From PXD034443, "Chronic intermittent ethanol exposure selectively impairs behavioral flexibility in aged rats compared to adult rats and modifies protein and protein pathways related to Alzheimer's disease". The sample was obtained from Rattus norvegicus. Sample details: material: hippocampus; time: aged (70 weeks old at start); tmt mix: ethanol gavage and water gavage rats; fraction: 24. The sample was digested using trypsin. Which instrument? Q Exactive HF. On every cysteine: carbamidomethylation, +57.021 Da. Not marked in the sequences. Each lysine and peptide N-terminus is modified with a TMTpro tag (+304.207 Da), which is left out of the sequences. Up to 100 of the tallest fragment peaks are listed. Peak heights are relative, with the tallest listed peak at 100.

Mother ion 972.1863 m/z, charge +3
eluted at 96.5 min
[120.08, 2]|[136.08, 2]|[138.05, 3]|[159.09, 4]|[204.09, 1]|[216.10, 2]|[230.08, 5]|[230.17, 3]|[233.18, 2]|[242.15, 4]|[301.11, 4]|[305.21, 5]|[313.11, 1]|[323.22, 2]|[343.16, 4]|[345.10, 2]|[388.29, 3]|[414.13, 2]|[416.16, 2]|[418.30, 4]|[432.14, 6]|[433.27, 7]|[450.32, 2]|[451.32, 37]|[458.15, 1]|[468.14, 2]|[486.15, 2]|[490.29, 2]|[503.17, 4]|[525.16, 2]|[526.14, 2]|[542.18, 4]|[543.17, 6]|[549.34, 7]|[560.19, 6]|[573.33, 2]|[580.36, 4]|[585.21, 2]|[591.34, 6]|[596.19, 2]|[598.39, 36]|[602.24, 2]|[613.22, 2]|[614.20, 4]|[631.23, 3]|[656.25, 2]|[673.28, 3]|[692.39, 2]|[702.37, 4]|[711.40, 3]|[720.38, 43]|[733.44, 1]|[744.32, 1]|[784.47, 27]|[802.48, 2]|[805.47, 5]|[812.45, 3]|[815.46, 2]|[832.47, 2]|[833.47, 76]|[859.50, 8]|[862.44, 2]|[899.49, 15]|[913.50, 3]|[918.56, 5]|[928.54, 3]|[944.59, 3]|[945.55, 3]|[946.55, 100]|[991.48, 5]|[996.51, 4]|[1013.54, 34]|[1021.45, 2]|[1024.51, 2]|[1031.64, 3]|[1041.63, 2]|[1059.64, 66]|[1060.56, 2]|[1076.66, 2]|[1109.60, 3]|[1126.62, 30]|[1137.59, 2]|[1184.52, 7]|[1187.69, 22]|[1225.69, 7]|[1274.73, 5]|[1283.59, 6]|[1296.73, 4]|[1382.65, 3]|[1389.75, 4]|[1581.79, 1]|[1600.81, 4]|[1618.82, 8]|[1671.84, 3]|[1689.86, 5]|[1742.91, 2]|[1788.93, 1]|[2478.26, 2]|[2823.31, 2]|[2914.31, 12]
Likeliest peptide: QGTELLIQSDNDAVINDWFK (confidence 99%)
PTMs: only the fixed ones
Precursor mass error: +0.0 ppm
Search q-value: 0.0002
Protein: Rho GTPase-activating protein 12 (Arhgap12, A0A8I6AN18)
Organism: Rattus norvegicus
Order taken from the database: N11-D12
Fragment matches: F immonium (120.08), W immonium (159.09), internal QS (216.10), internal DN (230.08), internal IQ (242.15), internal NDA (301.11), cleaved tag (305.21), internal IND (343.16), internal DND (345.10), internal NDW (416.16), internal SDND (432.14), b1 (433.27), y1 (451.32), b2 (490.29), b3-18 (573.33), b3 (591.34), y2 (598.39), a4 (692.39), b4-18 (702.37), b4 (720.38), y3 (784.47), a5 (805.47), b5-18 (815.46), b5 (833.47), y4 (899.49), a6 (918.56), b6-18 (928.54), b6 (946.55), y5-17 (996.51), y5 (1013.54), a7 (1031.64), b7-18 (1041.63), b7 (1059.64), y6-17 (1109.60), y6 (1126.62), b8 (1187.69), y7 (1225.69), b9 (1274.73), y8 (1296.73), b10 (1389.75), b12-18 (1600.81), b12 (1618.82), b13-18 (1671.84), b13 (1689.86), b14 (1788.93)